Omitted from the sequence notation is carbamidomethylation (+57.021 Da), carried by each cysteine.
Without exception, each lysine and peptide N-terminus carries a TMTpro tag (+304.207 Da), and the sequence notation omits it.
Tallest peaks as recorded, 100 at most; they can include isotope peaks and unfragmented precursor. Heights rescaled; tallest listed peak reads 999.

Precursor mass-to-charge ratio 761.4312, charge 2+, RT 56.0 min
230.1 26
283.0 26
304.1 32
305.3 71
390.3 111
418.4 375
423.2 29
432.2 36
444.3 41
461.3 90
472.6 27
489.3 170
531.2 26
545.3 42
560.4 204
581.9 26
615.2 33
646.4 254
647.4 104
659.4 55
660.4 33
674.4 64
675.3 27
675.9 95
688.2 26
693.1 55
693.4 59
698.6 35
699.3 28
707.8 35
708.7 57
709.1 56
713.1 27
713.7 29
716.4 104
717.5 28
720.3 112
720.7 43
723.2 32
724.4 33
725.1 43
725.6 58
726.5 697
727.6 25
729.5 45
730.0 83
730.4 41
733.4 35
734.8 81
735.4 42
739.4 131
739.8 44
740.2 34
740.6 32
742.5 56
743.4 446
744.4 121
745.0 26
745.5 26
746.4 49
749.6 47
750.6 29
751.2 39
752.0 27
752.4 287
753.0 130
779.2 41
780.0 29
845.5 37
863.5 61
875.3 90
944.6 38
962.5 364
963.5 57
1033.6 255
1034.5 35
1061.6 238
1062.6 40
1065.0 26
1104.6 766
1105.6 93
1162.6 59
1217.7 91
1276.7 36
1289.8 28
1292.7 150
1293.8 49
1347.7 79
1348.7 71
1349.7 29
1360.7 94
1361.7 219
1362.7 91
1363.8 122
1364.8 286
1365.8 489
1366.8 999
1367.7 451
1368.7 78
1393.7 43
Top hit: LAASDTVVTNAR
Confidence: 0.99
PTMs: only the fixed ones
Formula: C58[13C]7H113N17[15N]2O22
Calculated mass: 1520.8483 Da
Precursor error: -0.3 ppm
Explained intensity: 37%
Bond coverage: 9 of 11
Protein: D-3-phosphoglycerate dehydrogenase (KY5_2969, A0A291Q918)
Protein positions: 86-97
Taxon: Streptomyces formicae
Termini: one end was not made by the enzyme
Residues whose order the peaks leave open: D5-T6
Explained peaks: 390.3 = a1 | 418.4 = b1 | 444.3 = y4-17 | 461.3 = y4 | 489.3 = b2 | 560.4 = y5 or b3 | 647.4 = b4 | 659.4 = y6 | 742.5 = y7-18 | 743.4 = y7-17 | 752.4 = p-18^2 | 845.5 = b6-18 | 863.5 = b6 | 962.5 = y9 | 963.5 = y9 M+1 | 1033.6 = y10 | 1034.5 = y10 M+1 | 1061.6 = b8 | 1062.6 = b8 M+1 | 1104.6 = y11 | 1105.6 = y11 M+1 | 1162.6 = b9 | 1276.7 = b10 | 1347.7 = b11 | 1348.7 = b11 M+1

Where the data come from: In terms of species, the sample is from Streptomyces formicae. The sample: material: whole-cell biomass; medium: SFM agar; time: 5 days growth. The proteins underwent trypsin digestion. Data were collected with CID fragmentation on Orbitrap Eclipse. MS2 resolution: low (0.5 m/z tolerance).